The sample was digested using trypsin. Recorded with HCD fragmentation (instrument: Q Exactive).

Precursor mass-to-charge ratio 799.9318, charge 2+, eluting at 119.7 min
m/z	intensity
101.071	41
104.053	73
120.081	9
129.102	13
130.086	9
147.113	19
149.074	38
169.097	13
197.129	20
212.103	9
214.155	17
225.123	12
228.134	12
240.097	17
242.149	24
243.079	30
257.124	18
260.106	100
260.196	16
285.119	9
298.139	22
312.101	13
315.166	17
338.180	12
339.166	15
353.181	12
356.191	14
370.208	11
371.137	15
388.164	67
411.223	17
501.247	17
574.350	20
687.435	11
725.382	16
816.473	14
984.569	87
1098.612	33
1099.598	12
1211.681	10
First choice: MQQLNPAEISNLIK
ID confidence: firm, 99%
Mods: none; Elemental formula: C69H119N19O22S; Precursor error: -0.5 ppm; Share of listed intensity explained: 79%; Bond coverage: 9 of 13; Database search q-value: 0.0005; Precursor neutral mass: 1597.849 Da; Residues the ladder does not order: M1-Q2, P6-A7, S10-L12
Peak annotations: immonium Q at 101.07, immonium M at 104.05, y1-H2O+ at 129.10, y1-NH3+ at 130.09, y1+ at 147.11, internal PA at 169.10, internal NP at 212.10, internal QL-CO at 214.16, internal LN at 228.13, internal QL at 242.15, b2-NH3+ at 243.08, internal QQ at 257.12, b2+ at 260.11, y2+ at 260.20, internal PAE at 298.14, internal ISN at 315.17, internal QLN at 356.19, internal QQL at 370.21, b3-NH3+ at 371.14, b3+ at 388.16, internal PAEI at 411.22, b4+ at 501.25, y5+ at 574.35, y6+ at 687.44, y7+ at 816.47, y9+ at 984.57, y10+ at 1098.61